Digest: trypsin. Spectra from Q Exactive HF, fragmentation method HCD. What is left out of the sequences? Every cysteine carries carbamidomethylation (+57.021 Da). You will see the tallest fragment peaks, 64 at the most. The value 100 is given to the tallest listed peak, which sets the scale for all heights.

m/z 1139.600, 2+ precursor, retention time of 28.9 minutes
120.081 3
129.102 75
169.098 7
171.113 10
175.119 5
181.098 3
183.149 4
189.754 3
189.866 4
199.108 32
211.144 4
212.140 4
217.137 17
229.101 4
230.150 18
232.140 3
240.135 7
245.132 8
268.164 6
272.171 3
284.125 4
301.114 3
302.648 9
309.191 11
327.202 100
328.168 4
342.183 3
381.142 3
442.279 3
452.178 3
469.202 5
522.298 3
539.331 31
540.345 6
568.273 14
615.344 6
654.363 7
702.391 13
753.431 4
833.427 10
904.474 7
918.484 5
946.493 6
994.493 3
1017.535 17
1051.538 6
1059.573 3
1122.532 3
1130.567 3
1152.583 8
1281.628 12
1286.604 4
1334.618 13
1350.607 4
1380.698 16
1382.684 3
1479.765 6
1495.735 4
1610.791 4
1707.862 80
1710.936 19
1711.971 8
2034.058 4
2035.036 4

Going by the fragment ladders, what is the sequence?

Given a precursor m/z of 1139.600 and a charge of 2+, the neutral mass equals 2277.185 Da.

y series, read from the C-terminus, starting from water plus a proton (19.018):
y1 175.119: +156.101 = R
y2 232.140: +57.021 = G
y4 442.279: +210.139 = a gap that may be L/I + P (this step gives no order)
y5 539.331: +97.052 = P
y6 702.391: +163.060 = Y
y7 833.427: +131.036 = M
y8 904.474: +71.047 = A
y9 1051.538: +147.064 = F
y10 1152.583: +101.045 = T
y11 1281.628: +129.045 = E
y12 1380.698: +99.070 = V
y13 1479.765: +99.067 = V
y14 1610.791: +131.026 = M
y15 1707.862: +97.071 = P
y(n) 2034.058: +326.196 = a stretch that the mass alone does not identify
Step from the last y ion to MH+: 244.13 = a gap that may be F + P, or L/I + M (this step gives no order)

b ladder, read from the N-terminal end, beginning with a proton (1.007):
b2 245.132: +244.125 = a gap that may be F + P, or L/I + M (this step gives no order)
b3 342.183: +97.051 = P

Across the two ladders, b 342.183 to the complement of y 1707.862: 229.15 = a gap that may be K + T (this step gives no order)

What the steps support is (244.125 Da)P(229.15 Da)PMVVETFAMYP(210.139 Da)GR; they leave the rest open.

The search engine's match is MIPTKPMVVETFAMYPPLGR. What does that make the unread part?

MI weighs 244.125, for the gap of 244.125.
TK weighs 229.143, for the gap of 229.15.
PL weighs 210.137, for the gap of 210.139.
Total: 2277.172 Da calculated, 2277.185 Da from the precursor.

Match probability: 99%
Fragment annotation: y1 175.119; y2 232.140; y4 442.279; y5 539.331; y6 702.391; y7 833.427; y8 904.474; y9 1051.538; y10 1152.583; y11 1281.628; y12 1380.698; y13 1479.765; y14 1610.791; y15 1707.862; y16 2+ 918.484; y18 2034.058; y18 2+ 1017.535; b2 245.132; b3 342.183; y5-NH3 522.298; a2 217.137; internal PLG 268.164; internal PTK-H2O 309.191; internal PTK 327.202; internal PMV 328.168; internal PTKPMV 654.363; immonium F 120.081